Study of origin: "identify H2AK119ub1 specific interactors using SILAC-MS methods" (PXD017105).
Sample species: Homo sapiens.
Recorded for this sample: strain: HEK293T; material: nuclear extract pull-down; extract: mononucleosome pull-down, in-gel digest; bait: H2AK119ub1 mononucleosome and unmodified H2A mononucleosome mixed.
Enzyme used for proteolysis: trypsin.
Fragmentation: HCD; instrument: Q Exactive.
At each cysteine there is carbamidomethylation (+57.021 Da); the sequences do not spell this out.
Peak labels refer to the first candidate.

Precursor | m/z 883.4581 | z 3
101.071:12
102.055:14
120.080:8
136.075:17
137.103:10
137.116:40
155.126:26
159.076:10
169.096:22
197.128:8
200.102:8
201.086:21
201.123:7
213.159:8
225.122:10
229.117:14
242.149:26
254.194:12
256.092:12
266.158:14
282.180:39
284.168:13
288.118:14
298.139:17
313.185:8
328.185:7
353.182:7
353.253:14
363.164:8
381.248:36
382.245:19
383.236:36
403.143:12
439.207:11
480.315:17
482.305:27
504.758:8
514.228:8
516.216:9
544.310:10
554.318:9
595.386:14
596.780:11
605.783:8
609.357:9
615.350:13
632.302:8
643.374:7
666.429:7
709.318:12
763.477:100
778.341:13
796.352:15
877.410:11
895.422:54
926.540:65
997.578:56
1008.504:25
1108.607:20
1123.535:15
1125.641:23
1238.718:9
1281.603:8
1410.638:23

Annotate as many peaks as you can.
155.126 = y1 +K(+8.01), 284.168 = y2 +E, 383.236 = y3 +V, 482.305 = y4 +V, 595.386 = y5 +L, 666.429 = y6 +A, 763.477 = y7 +P, 382.245 = y7++, 926.540 = y8 +Y, 997.578 = y9 +A, 1125.641 = y10 +Q, 1238.718 = y11 +L, 266.158 = b2 +K(+8.01)E, 709.318 = b6, 796.352 = b7 +S, 895.422 = b8 +V, 1008.504 = b9 +I, 504.758 = b9++, 1123.535 = b10 +D, 605.783 = b11++ +S, 1281.603 = b12 +A, 1410.638 = b13 +E, 137.116 = y1-H2O, 1108.607 = y10-NH3, 554.318 = y10-H2O++, 778.341 = b7-H2O, 877.410 = b8-H2O, 439.207 = b8-H2O++, 596.780 = b11-H2O++, 632.302 = b12-H2O++, 159.076 = int AS, 169.096 = int PA, 200.102 = int QA, 201.086 = int AE, 201.123 = int ID-CO, 213.159 = int VI, 229.117 = int ID, 242.149 = int LQ, 282.180 = int PAL, 288.118 = int SAE, 313.185 = int LQA, 328.185 = int VID, 363.164 = int QAY, 381.248 = int PALV, 403.143 = int DSAE, 480.315 = int PALVV, 609.357 = int PALVVE, 101.071 = Imm-Q, 102.055 = Imm-E, 136.075 = Imm-Y

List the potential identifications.
K(+8.01)EEENASVIDSAELQAYPALVVEK(+8.01) (99%)

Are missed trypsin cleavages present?
The peptide contains none.